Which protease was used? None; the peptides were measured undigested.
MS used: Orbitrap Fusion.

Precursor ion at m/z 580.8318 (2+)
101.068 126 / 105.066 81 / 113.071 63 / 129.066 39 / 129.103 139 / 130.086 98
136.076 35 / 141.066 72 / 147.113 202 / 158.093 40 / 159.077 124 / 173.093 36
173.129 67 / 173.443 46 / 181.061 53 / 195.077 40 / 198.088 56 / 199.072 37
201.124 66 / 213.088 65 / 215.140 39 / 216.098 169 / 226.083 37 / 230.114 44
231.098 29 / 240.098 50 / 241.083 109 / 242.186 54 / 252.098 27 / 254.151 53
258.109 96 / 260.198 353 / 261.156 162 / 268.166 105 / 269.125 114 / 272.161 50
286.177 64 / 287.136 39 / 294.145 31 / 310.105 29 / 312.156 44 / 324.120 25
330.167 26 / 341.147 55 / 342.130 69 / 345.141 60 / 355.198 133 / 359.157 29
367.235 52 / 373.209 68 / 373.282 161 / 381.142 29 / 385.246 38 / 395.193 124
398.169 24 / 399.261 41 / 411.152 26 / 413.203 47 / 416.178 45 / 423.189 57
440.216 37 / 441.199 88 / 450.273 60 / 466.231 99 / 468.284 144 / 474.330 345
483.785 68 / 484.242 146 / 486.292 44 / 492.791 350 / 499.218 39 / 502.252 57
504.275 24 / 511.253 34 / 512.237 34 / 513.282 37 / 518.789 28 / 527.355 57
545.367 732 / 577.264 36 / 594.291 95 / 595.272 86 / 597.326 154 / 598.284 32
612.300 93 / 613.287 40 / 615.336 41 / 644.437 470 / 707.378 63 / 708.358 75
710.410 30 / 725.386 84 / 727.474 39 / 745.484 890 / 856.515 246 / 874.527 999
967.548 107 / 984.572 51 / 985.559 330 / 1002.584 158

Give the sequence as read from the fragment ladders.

Precursor m/z 580.8318 at 2+ works out to 1159.649 Da neutral mass.

With water plus a proton (19.018) as the starting point, the y ladder from the C-terminus reads:
y1 147.113: +128.095 = K
y2 260.198: +113.085 = L/I
y3 373.282: +113.084 = L/I
y4 474.330: +101.048 = T
y5 545.367: +71.037 = A
y6 644.437: +99.070 = V
y7 745.484: +101.047 = T
y8 874.527: +129.043 = E
y9 1002.584: +128.057 = Q
Interval from the last y ion to the full peptide (MH+): 158.07 = possibly A + S, or G + T (order not shown)

b ladder (N-terminus first), start = proton (1.007):
b2 159.077: +158.070 = possibly A + S, or G + T (order not shown)
b3 287.136: +128.059 = Q
b4 416.178: +129.042 = E

Partial sequence: (158.070 Da)QETVATLLK. Mass does not tell L from I, so L stands for either.

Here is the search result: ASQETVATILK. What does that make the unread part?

158.070: AS, 158.069 by calculation
The whole peptide comes to 1159.645 Da, against 1159.649 measured.

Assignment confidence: firm
What each peak is:
- y1-H2O, 129.103
- y1-NH3, 130.086
- b2-H2O, 141.066
- y1, 147.113
- b2, 159.077
- internal-AT, 173.093
- internal-TV-CO, 173.129
- internal-SQ-H2O, 198.088
- internal-TV, 201.124
- internal-ET-H2O, 213.088
- internal-TI, 215.140
- internal-SQ, 216.098
- internal-QE-CO, 230.114
- internal-ET, 231.098
- internal-QE-H2O, 240.098
- y2-H2O, 242.186
- internal-TVA-H2O, 254.151
- internal-QE, 258.109
- y2, 260.198
- internal-ATI-H2O, 268.166
- b3-H2O, 269.125
- internal-TVA, 272.161
- internal-ATI, 286.177
- b3, 287.136
- internal-ETV-H2O, 312.156
- internal-ETV, 330.167
- internal-QET-H2O, 341.147
- internal-SQE, 345.141
- internal-QET, 359.157
- internal-TVAT, 373.209
- y3, 373.282
- internal-VATI, 385.246
- b4-H2O, 398.169
- internal-ATIL, 399.261
- b4, 416.178
- y4, 474.330
- y9-H2O++, 492.791
- b5-H2O, 499.218
- y5-H2O, 527.355
- y5, 545.367
- b6-H2O, 598.284
- y6, 644.437
- y7-H2O, 727.474
- y7, 745.484
- y8-H2O, 856.515
- y8, 874.527
- y9-H2O, 984.572
- y9-NH3, 985.559
- y9, 1002.584